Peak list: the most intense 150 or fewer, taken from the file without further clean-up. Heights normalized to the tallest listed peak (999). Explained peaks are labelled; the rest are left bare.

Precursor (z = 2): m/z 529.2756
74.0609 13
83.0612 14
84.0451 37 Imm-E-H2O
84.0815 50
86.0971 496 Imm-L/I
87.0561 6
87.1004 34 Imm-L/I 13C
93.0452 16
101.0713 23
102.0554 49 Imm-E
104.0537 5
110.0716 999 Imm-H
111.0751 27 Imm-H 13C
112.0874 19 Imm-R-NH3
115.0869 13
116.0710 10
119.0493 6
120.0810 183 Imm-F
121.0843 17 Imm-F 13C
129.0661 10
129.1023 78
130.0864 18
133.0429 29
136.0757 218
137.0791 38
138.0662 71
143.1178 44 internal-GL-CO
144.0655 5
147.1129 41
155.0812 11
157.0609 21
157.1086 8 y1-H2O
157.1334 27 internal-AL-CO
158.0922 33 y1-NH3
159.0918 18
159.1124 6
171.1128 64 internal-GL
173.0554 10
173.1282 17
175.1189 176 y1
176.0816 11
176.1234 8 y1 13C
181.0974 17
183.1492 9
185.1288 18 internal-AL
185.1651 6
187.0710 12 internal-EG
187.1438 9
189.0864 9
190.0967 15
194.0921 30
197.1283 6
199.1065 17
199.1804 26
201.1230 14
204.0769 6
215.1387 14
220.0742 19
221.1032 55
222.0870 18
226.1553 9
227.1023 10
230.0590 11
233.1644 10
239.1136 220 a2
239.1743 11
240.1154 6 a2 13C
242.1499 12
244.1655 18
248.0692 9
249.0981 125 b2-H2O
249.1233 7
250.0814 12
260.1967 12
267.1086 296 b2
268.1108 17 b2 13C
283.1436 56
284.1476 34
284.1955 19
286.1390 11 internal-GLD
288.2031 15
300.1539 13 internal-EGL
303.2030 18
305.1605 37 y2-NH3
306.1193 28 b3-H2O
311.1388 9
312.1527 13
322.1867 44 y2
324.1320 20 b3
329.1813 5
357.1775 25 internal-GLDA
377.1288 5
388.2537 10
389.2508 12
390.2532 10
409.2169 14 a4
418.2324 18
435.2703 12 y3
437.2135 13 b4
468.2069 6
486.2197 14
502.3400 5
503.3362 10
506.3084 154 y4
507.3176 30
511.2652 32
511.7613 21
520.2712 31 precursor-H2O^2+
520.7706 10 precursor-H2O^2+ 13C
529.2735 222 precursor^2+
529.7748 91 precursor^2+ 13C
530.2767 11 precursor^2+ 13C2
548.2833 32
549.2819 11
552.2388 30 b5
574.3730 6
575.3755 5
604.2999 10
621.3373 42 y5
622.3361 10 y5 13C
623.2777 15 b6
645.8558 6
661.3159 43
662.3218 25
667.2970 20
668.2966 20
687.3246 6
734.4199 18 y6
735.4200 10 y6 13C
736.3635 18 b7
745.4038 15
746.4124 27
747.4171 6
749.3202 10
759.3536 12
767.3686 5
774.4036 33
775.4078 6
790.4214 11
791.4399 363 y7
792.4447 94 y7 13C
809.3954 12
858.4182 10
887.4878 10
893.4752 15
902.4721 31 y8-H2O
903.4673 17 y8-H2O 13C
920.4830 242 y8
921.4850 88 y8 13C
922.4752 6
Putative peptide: HEGLDALFR
Chance of being right: 0.99
Modified residues: none; Molecular formula: C47H72N14O14; Monoisotopic mass: 1056.5352 Da; Mass error: +1.3 ppm; Intensity explained: 71%; Backbone bonds with an ion: 8 of 8; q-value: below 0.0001; From protein: Antibiotic biosynthesis protein (MXAN_3488, Q1D6P0)

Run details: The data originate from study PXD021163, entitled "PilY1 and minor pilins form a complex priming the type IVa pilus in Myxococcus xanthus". Organism of origin: Myxococcus xanthus DK 1622. Sample conditions: strain: DK1622 derivative. Enzymatic digestion was performed using trypsin. Instrument for these spectra: Q Exactive.